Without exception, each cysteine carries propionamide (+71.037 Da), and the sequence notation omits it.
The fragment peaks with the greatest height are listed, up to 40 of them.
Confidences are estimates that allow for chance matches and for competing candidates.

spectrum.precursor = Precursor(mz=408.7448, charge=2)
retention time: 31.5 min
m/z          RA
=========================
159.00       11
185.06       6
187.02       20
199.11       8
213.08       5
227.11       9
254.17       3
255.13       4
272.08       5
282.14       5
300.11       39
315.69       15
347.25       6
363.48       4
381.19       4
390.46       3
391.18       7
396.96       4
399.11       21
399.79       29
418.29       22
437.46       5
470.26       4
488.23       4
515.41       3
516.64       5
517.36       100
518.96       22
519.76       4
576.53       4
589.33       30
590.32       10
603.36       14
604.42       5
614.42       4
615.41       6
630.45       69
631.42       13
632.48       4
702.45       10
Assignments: {"347.25": "y3 +SLK", "418.29": "y4 +A", "517.36": "y5 +V", "630.45": "y6 +I", "315.69": "y6²⁺", "187.02": "b2 +DA", "300.11": "b3 +I", "399.11": "b4 +V", "470.26": "b5 +A", "282.14": "b3-H2O", "381.19": "b4-H2O", "159.00": "a2", "272.08": "a3", "399.79": "prec-H2O²⁺", "631.42": "y6 M+1"}
Top hit: DAIVASLK
Confidence: probable
Also possible: none in contention
Modifications: none; Monoisotopic mass: 815.4753 Da; Precursor mass error: -0.3 ppm; Order not shown by the fragments: D1-A2, S6-K8

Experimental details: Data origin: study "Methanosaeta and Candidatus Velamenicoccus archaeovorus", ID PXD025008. Sample conditions: run type: fraction series; organism: Methanosaeta and Candidatus Velamenicoccus archaeovorus (enrichment culture); material: cells; medium: methanogenic medium with limonene as carbon source; fraction: gel slice 02. The proteins had been digested by trypsin. Fragment spectra were generated by CID and measured on LTQ Orbitrap Velos. The fragment scans are low resolution (about ±0.5 m/z).